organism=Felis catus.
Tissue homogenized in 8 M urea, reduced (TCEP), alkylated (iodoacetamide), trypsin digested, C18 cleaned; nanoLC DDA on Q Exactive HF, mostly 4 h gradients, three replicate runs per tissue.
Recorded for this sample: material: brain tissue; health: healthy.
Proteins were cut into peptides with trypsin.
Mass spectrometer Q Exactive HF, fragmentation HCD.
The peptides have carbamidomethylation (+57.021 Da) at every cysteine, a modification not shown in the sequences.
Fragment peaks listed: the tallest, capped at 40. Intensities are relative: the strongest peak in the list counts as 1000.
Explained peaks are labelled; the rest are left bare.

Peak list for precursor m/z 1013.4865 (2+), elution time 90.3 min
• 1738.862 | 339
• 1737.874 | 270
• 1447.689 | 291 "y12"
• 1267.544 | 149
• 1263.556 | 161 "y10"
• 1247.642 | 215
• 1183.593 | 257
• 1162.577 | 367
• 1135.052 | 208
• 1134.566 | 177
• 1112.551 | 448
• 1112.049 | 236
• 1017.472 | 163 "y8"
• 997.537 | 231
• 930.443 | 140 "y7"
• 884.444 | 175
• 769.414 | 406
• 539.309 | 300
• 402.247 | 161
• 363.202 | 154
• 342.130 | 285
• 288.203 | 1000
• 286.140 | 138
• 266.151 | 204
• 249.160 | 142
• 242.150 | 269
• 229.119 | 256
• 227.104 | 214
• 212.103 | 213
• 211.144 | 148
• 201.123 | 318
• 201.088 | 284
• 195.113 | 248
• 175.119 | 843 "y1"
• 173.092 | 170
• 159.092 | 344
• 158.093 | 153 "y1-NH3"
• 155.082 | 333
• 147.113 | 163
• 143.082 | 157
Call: FFGNLAIMDSPQQICER 90%
Matched intensity: 16%; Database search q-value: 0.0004